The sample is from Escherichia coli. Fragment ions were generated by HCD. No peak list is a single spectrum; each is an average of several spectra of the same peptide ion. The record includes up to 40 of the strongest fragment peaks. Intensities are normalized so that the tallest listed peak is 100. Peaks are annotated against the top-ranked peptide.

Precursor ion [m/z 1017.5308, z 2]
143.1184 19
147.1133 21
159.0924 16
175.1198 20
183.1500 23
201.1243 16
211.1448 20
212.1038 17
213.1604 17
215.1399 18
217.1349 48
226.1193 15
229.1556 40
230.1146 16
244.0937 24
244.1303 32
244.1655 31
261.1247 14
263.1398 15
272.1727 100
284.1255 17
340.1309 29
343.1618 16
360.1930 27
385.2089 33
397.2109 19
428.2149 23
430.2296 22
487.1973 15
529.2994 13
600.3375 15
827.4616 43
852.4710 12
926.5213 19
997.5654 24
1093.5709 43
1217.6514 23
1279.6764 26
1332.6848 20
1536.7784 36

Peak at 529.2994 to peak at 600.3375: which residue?
The two peaks differ by 71.0381; this matches alanine (A), residue mass 71.0371.

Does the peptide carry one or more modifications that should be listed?
No reportable modification.

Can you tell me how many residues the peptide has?
The peptide is 21 residues long.

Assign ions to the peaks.
147.1133: y1 +K
244.1655: y2 +P
430.2296: y4 +GE
529.2994: y5 +V
600.3375: y6 +A
827.4616: y9 +GGL
926.5213: y10 +V
997.5654: y11 +A
1217.6514: y13 +GY
1332.6848: y14 +D
1536.7784: y16 +GF
385.2089: b4
143.1184: a2
284.1255: int. GEP

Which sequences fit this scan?
GLVDIGFDGYAVGGLAVGEPK
Certainty: confident, 99%
Runners-up: none

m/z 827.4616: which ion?
m/z 827.4616 corresponds to y9, i.e. the last 9 residues (GGLAVGEPK), charge 1+.

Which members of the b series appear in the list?
b4.

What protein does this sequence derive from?
Queuine tRNA-ribosyltransferase (tgt, P0A847), residues 201 to 221.

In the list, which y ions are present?
y1, y2, y4, y5, y6, y9, y10, y11, y13, y14 and y16.